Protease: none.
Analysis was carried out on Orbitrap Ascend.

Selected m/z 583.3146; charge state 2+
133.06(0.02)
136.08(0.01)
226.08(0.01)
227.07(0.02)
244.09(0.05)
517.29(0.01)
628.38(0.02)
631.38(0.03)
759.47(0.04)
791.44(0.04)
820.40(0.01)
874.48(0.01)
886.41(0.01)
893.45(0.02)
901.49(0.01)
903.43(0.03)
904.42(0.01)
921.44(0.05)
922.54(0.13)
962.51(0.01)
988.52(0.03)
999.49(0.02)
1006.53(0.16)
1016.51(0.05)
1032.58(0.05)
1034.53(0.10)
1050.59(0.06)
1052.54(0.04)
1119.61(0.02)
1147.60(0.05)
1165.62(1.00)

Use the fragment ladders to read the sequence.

Precursor at m/z 583.3146 and 2+, hence neutral mass 1164.615 Da.

From a start of water plus a proton (19.018), the y ions read from the C-terminal end:
y? 631.38: +612.36 = a gap, not read here
y? 759.47: +128.09 = K
y? 922.54: +163.07 = Y
y? 1050.59: +128.05 = Q
Going from the last y ion to the whole peptide (MH+): 115.03 = D

b series, reading in from the N-terminus, initial value a proton (1.007):
b2 244.09: +243.08 = tentatively D + Q, or E + N, or G + W, order unknown
b? 820.40: +576.31 = a gap, not read here
b? 921.44: +101.04 = T
b? 1034.53: +113.09 = L/I
What is left from the last b ion to MH+ less water: 113.08 = L/I

Joining the ladders at b 820.40 and y 631.38: 285.15 = tentatively E + R, or V + W, order unknown

Result: DQYK{285.15}TLL, incomplete where a mass is shown. L is written for L/I.

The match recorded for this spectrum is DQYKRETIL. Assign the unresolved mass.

285.15: RE, 285.144 by calculation
Peptide mass: 1164.614 Da (calculated).

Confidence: high, 99%
Identified fragments: 136.08 is Y immonium, 226.08 is b2-H2O, 227.07 is b2-NH3, 244.09 is b2, 517.29 is y8-NH3++, 631.38 is y5, 759.47 is y6, 820.40 is b6, 893.45 is a7, 903.43 is b7-H2O, 904.42 is b7-NH3, 921.44 is b7, 922.54 is y7, 1006.53 is a8, 1016.51 is b8-H2O, 1032.58 is y8-H2O, 1034.53 is b8, 1050.59 is y8, 1165.62 is precursor